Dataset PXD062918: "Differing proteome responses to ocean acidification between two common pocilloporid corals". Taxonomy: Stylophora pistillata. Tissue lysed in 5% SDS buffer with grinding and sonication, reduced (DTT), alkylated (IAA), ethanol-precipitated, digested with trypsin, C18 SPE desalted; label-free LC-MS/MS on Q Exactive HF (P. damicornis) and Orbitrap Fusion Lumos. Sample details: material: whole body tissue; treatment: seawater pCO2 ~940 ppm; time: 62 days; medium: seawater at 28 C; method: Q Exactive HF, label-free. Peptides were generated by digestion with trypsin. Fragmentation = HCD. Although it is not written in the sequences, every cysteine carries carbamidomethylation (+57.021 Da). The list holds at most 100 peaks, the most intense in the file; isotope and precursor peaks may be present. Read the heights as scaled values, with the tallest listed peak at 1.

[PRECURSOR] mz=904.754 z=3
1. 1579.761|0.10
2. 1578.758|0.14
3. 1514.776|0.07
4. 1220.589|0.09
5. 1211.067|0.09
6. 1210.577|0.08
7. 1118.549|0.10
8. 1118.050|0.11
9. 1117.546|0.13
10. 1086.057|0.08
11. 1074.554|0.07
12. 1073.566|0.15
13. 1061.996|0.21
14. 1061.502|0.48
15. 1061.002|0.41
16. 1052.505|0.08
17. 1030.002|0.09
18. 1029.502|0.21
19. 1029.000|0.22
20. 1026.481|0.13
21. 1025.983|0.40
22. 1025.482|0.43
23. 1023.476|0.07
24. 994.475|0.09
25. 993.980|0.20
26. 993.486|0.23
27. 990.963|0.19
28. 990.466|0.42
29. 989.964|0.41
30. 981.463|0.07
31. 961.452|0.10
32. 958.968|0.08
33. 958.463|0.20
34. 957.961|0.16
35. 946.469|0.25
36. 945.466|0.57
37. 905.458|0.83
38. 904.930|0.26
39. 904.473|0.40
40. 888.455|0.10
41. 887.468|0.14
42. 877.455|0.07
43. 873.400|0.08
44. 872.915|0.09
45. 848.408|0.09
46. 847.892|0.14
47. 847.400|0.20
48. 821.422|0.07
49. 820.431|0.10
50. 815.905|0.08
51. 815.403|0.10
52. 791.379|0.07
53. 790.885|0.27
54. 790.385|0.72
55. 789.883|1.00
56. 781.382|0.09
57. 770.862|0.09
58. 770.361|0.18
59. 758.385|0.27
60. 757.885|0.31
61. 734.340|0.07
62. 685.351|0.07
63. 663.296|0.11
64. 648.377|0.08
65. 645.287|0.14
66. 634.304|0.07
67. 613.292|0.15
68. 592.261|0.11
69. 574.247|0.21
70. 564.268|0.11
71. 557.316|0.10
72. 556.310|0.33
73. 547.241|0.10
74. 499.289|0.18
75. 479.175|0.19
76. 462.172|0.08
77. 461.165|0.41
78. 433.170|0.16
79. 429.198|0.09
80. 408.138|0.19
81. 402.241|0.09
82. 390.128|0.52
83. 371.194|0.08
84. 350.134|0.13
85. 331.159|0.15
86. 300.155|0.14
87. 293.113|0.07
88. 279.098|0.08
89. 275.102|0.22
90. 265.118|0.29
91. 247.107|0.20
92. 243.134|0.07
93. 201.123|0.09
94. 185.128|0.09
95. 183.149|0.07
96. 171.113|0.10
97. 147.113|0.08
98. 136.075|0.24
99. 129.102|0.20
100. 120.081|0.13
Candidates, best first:
- EYDALAAGIDDPFNM[Oxidation]KPYEGPPGTK, 99%
Mods: oxidation on M15 | Monoisotopic mass: 2711.2425 Da | Matched intensity: 77% | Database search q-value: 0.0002 | Species: Stylophora pistillata | Residues whose order the peaks leave open: E1-Y2, I9-D10, P12-N14, P17-Y18, P22-T24
Marked peaks: 147.113 = y1+, 402.241 = y4+, 499.289 = y5+, 556.310 = y6+, 685.351 = y7+, 945.466 = y9+, 1073.566 = y10+, 1220.589 = y11+, 1578.758 = y14+, 789.883 = y14++, 847.400 = y15++, 961.452 = y17++, 989.964 = y18++, 1025.482 = y19++, 1061.002 = y20++, 1117.546 = y21++, 1210.577 = y23++, 293.113 = b2+, 408.138 = b3+, 479.175 = b4+, 592.261 = b5+, 663.296 = b6+, 734.340 = b7+, 129.102 = y1-H2O+, 757.885 = y14-CH4SO++, 781.382 = y14-NH3++, 815.403 = y15-CH4SO++, 957.961 = y18-CH4SO++, 981.463 = y18-NH3++, 993.486 = y19-CH4SO++, 1029.000 = y20-CH4SO++, 275.102 = b2-H2O+, 390.128 = b3-H2O+, 461.165 = b4-H2O+, 574.247 = b5-H2O+, 645.287 = b6-H2O+, 265.118 = a2+, 564.268 = a5+, 171.113 = internal GI, 185.128 = internal AL, 279.098 = internal YD, 300.155 = internal DAL, 350.134 = internal YDA, 371.194 = internal DALA, 634.304 = internal PFNM[Oxidation]K, 120.081 = immonium F, 136.075 = immonium Y, 462.172 = b4-H2O+ M+1, 557.316 = y6+ M+1, 758.385 = y14-CH4SO++ M+1, 790.385 = y14++ M+1, 790.885 = y14++ M+2, 815.905 = y15-CH4SO++ M+1, 946.469 = y9+ M+1, 958.463 = y18-CH4SO++ M+1, 958.968 = y18-CH4SO++ M+2, 990.466 = y18++ M+1, 990.963 = y18++ M+2, 993.980 = y19-CH4SO++ M+1, 994.475 = y19-CH4SO++ M+2, 1025.983 = y19++ M+1, 1026.481 = y19++ M+2, 1029.502 = y20-CH4SO++ M+1, 1030.002 = y20-CH4SO++ M+2, 1061.502 = y20++ M+1, 1061.996 = y20++ M+2, 1118.050 = y21++ M+1, 1118.549 = y21++ M+2, 1579.761 = y14+ M+1